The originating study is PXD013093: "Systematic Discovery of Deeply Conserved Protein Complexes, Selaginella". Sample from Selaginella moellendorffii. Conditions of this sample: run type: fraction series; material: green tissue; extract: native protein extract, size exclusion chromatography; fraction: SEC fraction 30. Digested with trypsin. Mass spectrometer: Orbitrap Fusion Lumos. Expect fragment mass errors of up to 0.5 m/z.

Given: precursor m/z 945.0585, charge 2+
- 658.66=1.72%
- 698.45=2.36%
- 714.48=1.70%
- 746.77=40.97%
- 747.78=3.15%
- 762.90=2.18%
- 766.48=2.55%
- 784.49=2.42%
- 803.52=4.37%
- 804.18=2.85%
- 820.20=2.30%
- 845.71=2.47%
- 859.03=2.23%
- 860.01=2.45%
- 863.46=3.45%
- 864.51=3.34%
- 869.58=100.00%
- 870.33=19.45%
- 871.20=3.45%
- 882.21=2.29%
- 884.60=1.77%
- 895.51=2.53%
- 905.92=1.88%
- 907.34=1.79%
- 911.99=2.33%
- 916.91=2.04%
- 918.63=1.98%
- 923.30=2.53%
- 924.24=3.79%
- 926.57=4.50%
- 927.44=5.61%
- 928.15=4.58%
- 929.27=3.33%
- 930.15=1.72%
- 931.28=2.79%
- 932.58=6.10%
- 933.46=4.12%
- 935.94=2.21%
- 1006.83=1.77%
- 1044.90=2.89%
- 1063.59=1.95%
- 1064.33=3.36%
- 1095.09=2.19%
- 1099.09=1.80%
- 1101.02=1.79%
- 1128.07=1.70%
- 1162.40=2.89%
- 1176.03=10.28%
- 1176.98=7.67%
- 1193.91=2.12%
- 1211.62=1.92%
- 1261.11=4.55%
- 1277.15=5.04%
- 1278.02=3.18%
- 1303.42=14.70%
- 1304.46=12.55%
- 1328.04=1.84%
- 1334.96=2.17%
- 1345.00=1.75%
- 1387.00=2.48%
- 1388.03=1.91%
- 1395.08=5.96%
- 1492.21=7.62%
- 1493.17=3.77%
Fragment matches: 658.66 (y6+), 746.77 (b8+ or y15++), 845.71 (b9+), 1044.90 (y10+), 1395.08 (y14+), 1492.21 (y15+), 1493.17 (y15+ iso1)
Match: VAINPPPGVSVSITPSILK 99%
Calculated monoisotopic mass: 1888.1033 Da; Precursor mass error: -0.5 ppm; Explained intensity: 18%; Bonds covered: 4 of 18; Observed mass: 1888.102 Da